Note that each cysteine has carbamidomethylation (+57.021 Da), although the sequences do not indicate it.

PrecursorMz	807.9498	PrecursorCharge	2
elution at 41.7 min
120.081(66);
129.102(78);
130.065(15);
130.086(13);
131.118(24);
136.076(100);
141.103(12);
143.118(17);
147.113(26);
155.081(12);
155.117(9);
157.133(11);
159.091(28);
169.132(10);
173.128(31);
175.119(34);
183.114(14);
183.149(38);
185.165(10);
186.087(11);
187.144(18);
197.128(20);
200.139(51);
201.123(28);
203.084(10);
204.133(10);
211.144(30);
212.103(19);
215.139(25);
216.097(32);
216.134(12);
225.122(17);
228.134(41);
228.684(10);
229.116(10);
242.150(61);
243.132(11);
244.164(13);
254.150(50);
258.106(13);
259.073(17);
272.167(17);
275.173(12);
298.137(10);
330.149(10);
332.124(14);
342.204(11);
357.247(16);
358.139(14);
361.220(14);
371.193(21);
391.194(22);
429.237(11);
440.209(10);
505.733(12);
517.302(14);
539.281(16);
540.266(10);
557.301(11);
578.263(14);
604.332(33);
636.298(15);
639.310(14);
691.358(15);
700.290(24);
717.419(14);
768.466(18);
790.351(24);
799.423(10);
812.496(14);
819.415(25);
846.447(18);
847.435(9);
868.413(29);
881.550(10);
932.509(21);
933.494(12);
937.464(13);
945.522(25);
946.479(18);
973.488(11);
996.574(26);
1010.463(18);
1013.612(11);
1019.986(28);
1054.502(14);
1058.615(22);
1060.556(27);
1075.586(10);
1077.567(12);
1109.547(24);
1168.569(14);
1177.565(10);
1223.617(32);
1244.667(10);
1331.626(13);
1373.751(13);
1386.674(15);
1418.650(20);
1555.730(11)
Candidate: LQESVIVEISKEQI
Estimated confidence: high
Mods: none; Elemental formula: C71H123N17O25; Explained intensity: 15%; Backbone bonds with an ion: 8 of 13; Order taken from the database: L1-Q2, S4-V5, K11-I14
Ions assigned:
225.122 b2-NH3
242.150 b2
243.132 y2-NH3
371.193 b3
440.209 b4-H2O
517.302 y4
539.281 b5-H2O
540.266 b5-NH3
557.301 b5
604.332 y5
717.419 y6
799.423 precursor-NH3++
846.447 y7
945.522 y8
1058.615 y9
1373.751 y12

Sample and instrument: The protein sample was treated with trypsin for digestion. Measured on Q Exactive HF (HCD).